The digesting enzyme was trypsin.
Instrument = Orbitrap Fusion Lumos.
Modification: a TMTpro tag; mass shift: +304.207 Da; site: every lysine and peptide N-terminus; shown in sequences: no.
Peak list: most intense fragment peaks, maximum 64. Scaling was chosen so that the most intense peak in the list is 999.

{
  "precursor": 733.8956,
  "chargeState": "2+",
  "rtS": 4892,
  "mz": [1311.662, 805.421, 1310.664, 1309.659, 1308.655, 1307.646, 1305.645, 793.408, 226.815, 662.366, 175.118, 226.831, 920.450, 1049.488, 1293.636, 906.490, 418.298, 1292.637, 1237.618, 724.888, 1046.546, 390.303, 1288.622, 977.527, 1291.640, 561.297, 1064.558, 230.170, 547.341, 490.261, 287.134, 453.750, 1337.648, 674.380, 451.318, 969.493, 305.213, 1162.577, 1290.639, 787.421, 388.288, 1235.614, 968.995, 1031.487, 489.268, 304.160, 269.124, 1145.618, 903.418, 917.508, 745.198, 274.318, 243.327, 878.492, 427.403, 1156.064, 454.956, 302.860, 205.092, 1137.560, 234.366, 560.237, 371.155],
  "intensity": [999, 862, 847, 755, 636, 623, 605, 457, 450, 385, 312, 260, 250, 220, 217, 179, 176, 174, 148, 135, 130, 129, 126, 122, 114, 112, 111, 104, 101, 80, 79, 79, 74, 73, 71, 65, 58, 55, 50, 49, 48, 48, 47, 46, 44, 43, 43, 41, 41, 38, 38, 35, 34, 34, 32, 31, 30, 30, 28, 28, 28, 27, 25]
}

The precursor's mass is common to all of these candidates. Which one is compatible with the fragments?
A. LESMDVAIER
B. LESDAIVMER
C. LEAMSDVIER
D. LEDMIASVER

Candidate D. Matching the b and y ions to the spectrum gives 6 for A, 6 for B, 6 for C and 15 for D.

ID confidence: confident
Matched peaks: 175.118 -> y1, 304.160 -> y2, 490.261 -> y4, 561.297 -> y5, 674.380 -> y6, 805.421 -> y7, 920.450 -> y8, 1049.488 -> y9, 418.298 -> b1, 547.341 -> b2, 662.366 -> b3, 793.408 -> b4, 906.490 -> b5, 977.527 -> b6, 1064.558 -> b7, 287.134 -> y2-NH3, 903.418 -> y8-NH3, 1031.487 -> y9-H2O, 1046.546 -> b7-H2O, 1145.618 -> b8-H2O, 390.303 -> a1, 878.492 -> a5, 724.888 -> precursor-H2O++, 305.213 -> whole tag